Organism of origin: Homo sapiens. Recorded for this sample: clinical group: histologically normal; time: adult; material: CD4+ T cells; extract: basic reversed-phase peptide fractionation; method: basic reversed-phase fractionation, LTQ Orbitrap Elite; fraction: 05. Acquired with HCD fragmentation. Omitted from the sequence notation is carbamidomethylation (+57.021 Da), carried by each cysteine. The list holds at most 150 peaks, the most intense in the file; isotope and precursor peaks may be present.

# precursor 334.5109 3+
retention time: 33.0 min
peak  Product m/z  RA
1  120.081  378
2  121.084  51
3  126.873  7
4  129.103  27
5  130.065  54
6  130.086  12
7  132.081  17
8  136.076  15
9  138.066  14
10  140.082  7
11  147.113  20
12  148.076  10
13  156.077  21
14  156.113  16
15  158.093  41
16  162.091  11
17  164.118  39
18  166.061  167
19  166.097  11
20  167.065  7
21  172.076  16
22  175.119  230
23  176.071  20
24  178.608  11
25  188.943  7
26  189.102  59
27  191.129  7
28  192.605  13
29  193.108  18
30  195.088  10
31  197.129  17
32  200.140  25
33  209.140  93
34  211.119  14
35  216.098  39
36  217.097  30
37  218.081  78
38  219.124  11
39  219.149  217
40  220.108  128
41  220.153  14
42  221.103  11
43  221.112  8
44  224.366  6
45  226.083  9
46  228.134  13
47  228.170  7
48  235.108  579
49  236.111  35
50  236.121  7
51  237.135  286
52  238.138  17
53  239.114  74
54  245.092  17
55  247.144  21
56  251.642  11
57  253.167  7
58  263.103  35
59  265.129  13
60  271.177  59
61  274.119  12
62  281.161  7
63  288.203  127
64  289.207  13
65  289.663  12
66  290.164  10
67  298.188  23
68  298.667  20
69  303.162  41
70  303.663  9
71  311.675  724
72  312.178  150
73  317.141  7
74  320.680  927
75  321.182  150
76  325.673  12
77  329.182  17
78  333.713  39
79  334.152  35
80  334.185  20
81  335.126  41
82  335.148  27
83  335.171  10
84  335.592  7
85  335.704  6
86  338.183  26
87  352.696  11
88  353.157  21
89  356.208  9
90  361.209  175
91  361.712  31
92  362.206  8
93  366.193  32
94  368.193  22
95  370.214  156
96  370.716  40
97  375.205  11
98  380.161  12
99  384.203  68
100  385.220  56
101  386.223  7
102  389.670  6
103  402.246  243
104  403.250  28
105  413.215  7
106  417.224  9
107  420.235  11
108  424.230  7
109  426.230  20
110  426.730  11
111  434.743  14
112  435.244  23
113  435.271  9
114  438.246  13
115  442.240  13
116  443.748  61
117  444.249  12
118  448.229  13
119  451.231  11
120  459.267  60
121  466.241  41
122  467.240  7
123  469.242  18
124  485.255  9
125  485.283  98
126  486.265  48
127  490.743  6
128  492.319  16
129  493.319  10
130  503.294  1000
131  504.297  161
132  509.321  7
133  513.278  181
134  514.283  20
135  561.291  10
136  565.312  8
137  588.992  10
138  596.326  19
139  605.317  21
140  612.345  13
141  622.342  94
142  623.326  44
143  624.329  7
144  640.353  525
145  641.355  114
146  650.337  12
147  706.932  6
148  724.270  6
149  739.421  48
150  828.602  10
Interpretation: N(+0.98)FVHTNLR
Confidence: secure
Precursor mass error: +1.8 ppm | Intensity explained: 77% | Cleavages seen: 7 of 7 | Protein's organism: Homo sapiens
Peak annotations: 120.081 -> imm. F | 121.084 -> imm. F isotope | 158.093 -> y1-NH3 | 175.119 -> y1 | 200.140 -> int(NL-CO) | 209.140 -> int(VH-CO) | 211.119 -> int(HT-CO) | 216.098 -> int(TN) | 221.103 -> int(HT-H2O) | 228.134 -> int(NL) | 235.108 -> a2 | 236.111 -> a2 isotope | 237.135 -> int(VH) | 238.138 -> int(VH) isotope | 239.114 -> int(HT) | 245.092 -> b2-H2O | 247.144 -> y6+++ | 263.103 -> b2 | 271.177 -> y2-NH3 | 288.203 -> y2 | 289.207 -> y2 isotope | 311.675 -> y5-H2O++ | 312.178 -> y5-H2O++ isotope | 320.680 -> y5++ | 321.182 -> y5++ isotope | 329.182 -> int(TNL) | 335.148 -> int(HTN-H2O) | 338.183 -> int(VHT) | 353.157 -> int(HTN) | 361.209 -> y6-H2O++ | 361.712 -> y6-H2O++ isotope | 370.214 -> y6++ | 370.716 -> y6++ isotope | 384.203 -> int(FVH) | 385.220 -> y3-NH3 | 386.223 -> y3-NH3 isotope | 402.246 -> y3 | 403.250 -> y3 isotope | 434.743 -> y7-H2O++ | 443.748 -> y7++ | 444.249 -> y7++ isotope | 466.241 -> int(HTNL) | 467.240 -> int(HTNL) isotope | 485.283 -> y4-H2O | 486.265 -> y4-NH3 | 503.294 -> y4 | 504.297 -> y4 isotope | 622.342 -> y5-H2O | 623.326 -> y5-NH3 | 624.329 -> y5-NH3 isotope | 640.353 -> y5 | 641.355 -> y5 isotope | 739.421 -> y6